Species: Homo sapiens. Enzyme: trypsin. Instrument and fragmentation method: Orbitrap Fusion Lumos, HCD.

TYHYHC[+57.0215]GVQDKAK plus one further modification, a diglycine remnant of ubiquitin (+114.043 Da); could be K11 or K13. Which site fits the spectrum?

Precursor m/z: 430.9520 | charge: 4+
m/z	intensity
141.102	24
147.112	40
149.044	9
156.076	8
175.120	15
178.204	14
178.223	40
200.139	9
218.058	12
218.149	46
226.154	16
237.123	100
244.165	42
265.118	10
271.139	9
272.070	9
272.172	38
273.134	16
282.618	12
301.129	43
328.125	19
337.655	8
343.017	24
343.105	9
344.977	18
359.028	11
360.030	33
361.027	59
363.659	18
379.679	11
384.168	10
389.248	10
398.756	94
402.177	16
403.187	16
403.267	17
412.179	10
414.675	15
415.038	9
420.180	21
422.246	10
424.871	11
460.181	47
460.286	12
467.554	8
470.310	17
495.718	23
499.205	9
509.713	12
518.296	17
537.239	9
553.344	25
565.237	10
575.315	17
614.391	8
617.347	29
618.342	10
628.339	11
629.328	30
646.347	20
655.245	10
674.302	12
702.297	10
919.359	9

y1 at 147.112 and y2 at 218.149: consistent with K11, not with K13. The answer is K11, corresponding to TYHYHC[+57.0215]GVQDK[+114.0429]AK.

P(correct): 99%
Peak labels:
y1	147.112
y2-18	200.139
y2	218.149
a2	237.123
b2	265.118
b3-18	384.168
b3	402.177
b7^2	460.181
y3	460.286
b8^2	509.713
b4	565.237
y4	575.315
a5	674.302
b5	702.297
b7	919.359